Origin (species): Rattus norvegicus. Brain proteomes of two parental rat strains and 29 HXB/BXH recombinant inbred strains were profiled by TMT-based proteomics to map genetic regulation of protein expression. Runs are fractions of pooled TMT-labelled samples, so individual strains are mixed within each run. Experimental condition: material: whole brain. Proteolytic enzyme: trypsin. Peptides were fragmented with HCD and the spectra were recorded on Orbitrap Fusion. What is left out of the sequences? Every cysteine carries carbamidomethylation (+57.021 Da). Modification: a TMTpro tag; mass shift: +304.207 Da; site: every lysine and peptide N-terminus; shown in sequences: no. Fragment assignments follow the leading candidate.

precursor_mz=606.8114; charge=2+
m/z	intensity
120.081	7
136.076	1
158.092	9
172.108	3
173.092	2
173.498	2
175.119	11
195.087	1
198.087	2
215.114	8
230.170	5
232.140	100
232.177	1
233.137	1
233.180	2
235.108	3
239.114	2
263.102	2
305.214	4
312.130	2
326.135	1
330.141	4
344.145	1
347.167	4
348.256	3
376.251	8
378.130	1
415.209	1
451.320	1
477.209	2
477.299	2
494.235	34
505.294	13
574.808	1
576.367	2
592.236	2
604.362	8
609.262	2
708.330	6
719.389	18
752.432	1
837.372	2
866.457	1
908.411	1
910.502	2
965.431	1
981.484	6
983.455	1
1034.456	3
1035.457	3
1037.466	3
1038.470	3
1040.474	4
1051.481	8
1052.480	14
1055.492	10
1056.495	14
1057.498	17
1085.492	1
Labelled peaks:
m/z 175.119: y1
m/z 232.140: y2
m/z 347.167: y3
m/z 494.235: y4
m/z 609.262: y5
m/z 708.330: y6
m/z 837.372: y7
m/z 376.251: b1
m/z 505.294: b2
m/z 604.362: b3
m/z 719.389: b4
m/z 866.457: b5
m/z 981.484: b6
m/z 158.092: y1-NH3
m/z 215.114: y2-NH3
m/z 330.141: y3-NH3
m/z 477.209: y4-NH3
m/z 592.236: y5-NH3
m/z 348.256: a1
m/z 477.299: a2
m/z 576.367: a3
m/z 235.108: internal-DF-CO
m/z 263.102: internal-DF
m/z 326.135: internal-EVD-H2O
m/z 344.145: internal-EVD
m/z 378.130: internal-DFD
m/z 120.081: immonium F
m/z 305.214: cleaved tag
Call: AEVDFDGR, very high
Modified residues: only the fixed ones | Monoisotopic mass: 1211.6107 Da | Precursor mass error: -2.0 ppm | Explained intensity: 70% | Precursor neutral mass: 1211.608 Da | Order not fixed by the main ion series: none